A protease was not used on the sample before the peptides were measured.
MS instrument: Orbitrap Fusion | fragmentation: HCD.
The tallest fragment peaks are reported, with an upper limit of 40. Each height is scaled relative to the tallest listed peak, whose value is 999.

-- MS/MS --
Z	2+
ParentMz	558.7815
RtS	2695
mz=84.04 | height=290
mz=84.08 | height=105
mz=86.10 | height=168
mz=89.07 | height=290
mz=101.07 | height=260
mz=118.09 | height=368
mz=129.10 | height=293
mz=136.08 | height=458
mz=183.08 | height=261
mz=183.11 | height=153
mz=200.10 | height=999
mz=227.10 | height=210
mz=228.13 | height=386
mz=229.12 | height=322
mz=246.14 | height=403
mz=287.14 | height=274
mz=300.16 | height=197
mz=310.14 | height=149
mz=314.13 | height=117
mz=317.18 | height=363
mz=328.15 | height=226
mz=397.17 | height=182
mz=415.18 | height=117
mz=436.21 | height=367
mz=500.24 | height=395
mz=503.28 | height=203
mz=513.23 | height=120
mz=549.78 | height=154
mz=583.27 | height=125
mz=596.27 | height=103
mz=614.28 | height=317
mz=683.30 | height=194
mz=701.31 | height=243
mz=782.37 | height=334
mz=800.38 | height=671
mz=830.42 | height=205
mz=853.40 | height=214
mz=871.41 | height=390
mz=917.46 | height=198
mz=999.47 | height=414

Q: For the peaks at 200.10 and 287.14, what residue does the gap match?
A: The residue mass of serine (S) is 87.03, which matches the gap of 87.04.

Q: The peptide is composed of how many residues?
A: Residue count: 11.

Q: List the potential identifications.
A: AQSPETSVAQV, 0.99

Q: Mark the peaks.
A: 118.09 (y1) | 246.14 (y2) | 317.18 (y3) | 503.28 (y5) | 830.42 (y8) | 917.46 (y9) | 200.10 (b2) | 287.14 (b3) | 513.23 (b5) | 614.28 (b6) | 701.31 (b7) | 800.38 (b8) | 871.41 (b9) | 999.47 (b10) | 228.13 (y2-H2O) | 229.12 (y2-NH3) | 300.16 (y3-NH3) | 183.08 (b2-NH3) | 596.27 (b6-H2O) | 683.30 (b7-H2O) | 782.37 (b8-H2O) | 853.40 (b9-H2O) | 549.78 (p-H2O^2) | 227.10 (int PE) | 310.14 (int PET-H2O) | 314.13 (int SPE) | 328.15 (int PET) | 415.18 (int SPET) | 84.04 (imm(E-H2O)) | 101.07 (imm(Q))

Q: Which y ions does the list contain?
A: y1, y2, y3, y5, y8 and y9.